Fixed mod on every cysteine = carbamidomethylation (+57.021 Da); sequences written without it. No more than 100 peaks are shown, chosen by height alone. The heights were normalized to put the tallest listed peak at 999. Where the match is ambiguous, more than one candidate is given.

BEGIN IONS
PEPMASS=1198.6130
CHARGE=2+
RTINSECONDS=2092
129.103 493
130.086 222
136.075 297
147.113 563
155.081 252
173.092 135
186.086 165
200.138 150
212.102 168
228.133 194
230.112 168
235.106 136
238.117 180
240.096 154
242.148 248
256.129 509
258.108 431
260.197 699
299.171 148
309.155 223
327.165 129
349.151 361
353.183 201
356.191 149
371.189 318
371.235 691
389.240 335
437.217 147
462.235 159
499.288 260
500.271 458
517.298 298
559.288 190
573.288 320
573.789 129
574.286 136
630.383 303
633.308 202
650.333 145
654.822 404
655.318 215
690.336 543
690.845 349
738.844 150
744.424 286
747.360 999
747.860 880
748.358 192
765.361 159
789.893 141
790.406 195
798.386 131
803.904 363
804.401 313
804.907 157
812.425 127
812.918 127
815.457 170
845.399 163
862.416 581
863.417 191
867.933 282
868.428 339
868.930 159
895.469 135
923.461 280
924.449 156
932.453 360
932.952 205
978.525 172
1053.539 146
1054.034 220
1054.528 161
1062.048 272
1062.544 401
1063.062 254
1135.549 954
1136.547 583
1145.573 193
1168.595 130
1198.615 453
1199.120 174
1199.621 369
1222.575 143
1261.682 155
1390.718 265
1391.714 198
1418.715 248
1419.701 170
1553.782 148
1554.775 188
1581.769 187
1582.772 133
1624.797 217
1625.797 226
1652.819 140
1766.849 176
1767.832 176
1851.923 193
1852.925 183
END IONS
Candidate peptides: {"ATTPPNQGRPDSPVYANLQELK": "almost certain"}
Mods: none
Elemental formula: C104H166N30O35
Theoretical neutral mass: 2395.2132 Da
Cleavages seen: 14 of 21
Stretches of unproven order: A1-T2, P5-R9, P10-D11, P13-V14
Explained peaks: 129.103 = y1-H2O+, 130.086 = y1-NH3+, 136.075 = imm Y, 147.113 = y1+, 155.081 = b2-H2O+, 173.092 = b2+, 256.129 = b3-H2O+, 260.197 = y2+, 299.171 = internal-ANL, 309.155 = internal-PPN, 349.151 = internal-YAN, 353.183 = b4-H2O+, 356.191 = internal-NLQ, 371.189 = b4+, 389.240 = y3+, 437.217 = internal-PPNQ, 462.235 = internal-YANL, 499.288 = y4-H2O+, 500.271 = y4-NH3+, 517.298 = y4+, 630.383 = y5+, 650.333 = internal-PPNQGR, 744.424 = y6+, 815.457 = y7+, 895.469 = a9+, 923.461 = b9+, 978.525 = y8+, 1053.539 = y19-NH3++, 1054.034 = y19-NH3++ isotope, 1054.528 = y19-NH3++ 2nd isotope, 1062.048 = y19++, 1062.544 = y19++ isotope, 1135.549 = b11+, 1136.547 = b11+ isotope, 1198.615 = precursor++, 1199.120 = precursor++ isotope, 1199.621 = precursor++ 2nd isotope, 1222.575 = b12+, 1261.682 = y11+, 1418.715 = b14+, 1581.769 = b15+, 1582.772 = b15+ isotope, 1652.819 = b16+, 1766.849 = b17+

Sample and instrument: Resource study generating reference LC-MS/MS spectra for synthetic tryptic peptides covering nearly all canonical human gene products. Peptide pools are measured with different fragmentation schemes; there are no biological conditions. Sample details: run type: standard. Fragmentation type: HCD. No biological sample was used; the peptides were synthesised.